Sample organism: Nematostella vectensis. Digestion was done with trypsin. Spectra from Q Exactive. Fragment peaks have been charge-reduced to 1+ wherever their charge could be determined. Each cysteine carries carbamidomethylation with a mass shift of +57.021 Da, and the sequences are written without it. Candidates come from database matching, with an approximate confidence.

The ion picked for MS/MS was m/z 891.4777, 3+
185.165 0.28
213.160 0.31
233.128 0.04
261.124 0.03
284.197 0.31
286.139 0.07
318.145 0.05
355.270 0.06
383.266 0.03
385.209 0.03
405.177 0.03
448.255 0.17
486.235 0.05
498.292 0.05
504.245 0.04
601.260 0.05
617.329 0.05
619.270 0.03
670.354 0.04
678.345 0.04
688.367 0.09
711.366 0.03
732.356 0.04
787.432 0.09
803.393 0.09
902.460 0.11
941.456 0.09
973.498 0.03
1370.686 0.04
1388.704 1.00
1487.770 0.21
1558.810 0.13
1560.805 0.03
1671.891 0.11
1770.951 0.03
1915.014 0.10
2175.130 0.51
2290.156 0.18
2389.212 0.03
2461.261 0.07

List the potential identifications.
#1 IVAVDPYGSVLAVPEELNKTEPGFK 99%

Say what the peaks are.
448.26 y4; 678.35 y6 +TE; 1388.70 y12; 1487.77 y13 +V; 1558.81 y14 +A; 1671.89 y15 +L; 1770.95 y16 +V; 1915.01 y18 +GS; 2175.13 y20 +PY; 2290.16 y21 +D; 2389.21 y22 +V; 213.16 b2 +IV; 284.20 b3 +A; 383.27 b4 +V; 498.29 b5 +D; 902.46 b9; 1370.69 y12-H2O; 185.17 a2; 355.27 a4; 233.13 internal-PY-CO; 261.12 internal-PY; 286.14 internal-AVD; 318.15 internal-PYG; 385.21 internal-VAVD; 405.18 internal-PYGS; 504.25 internal-PYGSV; 617.33 internal-PYGSVL; 711.37 internal-PEELNK

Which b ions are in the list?
b2, b3, b4, b5 and b9.

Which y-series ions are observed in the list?
y4, y6, y12, y13, y14, y15, y16, y18, y20, y21 and y22.